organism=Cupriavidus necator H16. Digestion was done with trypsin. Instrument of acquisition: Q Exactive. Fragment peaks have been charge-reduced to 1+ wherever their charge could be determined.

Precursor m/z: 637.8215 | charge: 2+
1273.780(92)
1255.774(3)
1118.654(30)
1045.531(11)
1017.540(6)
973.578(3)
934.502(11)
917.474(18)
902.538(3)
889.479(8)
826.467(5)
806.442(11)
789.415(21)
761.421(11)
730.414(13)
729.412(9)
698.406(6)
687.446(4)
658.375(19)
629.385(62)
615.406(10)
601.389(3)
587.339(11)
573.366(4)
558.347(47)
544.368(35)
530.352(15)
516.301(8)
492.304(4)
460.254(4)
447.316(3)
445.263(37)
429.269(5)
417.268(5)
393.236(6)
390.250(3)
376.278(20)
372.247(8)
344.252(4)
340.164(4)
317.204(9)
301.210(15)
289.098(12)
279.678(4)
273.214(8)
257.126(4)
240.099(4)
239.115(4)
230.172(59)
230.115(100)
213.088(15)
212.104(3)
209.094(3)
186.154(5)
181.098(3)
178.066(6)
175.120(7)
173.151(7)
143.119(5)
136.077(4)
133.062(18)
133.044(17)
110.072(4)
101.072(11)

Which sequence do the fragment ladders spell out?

The 2+ precursor at m/z 637.8215 corresponds to a neutral mass of 1273.628 Da.

Start at 1.007 (a proton) and follow the b series from the N-terminus:
b1 317.204: +316.197 = S with the terminal +229.16
b2 445.263: +128.059 = Q
b3 558.347: +113.084 = L/I
b4 629.385: +71.038 = A
b5 789.415: +160.030 = C(+57.02)
b6 917.474: +128.059 = Q
b7 1045.531: +128.057 = Q
Between the last b ion and the whole peptide (MH+ - H2O): 211.09 = a mass that would fit N + P

Sequence with mass gaps: (tmt)-SQLAC(cam)QQ[gap 211.09]. Read L as L or I.

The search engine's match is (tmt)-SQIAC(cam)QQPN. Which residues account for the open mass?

211.09 = PN (calculated 211.096)
The peptide's calculated mass is 1273.629 Da.

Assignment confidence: confident
Identified fragments: 230.115 -> y(2); 629.385 -> b(4); 230.172 -> whole tag; 558.347 -> b(3); 445.263 -> b(2); 789.415 -> b(5); 133.062 -> y(1); 917.474 -> b(6); 133.044 -> imm. C(cam); 213.088 -> y(2)-NH3; 530.352 -> a(3); 761.421 -> a(5); 101.072 -> imm. Q; 1045.531 -> b(7); 317.204 -> b(1); 889.479 -> a(6); 1017.540 -> a(7); 417.268 -> a(2); 340.164 -> y(3)-H2O; 601.389 -> a(4); 212.104 -> y(2)-H2O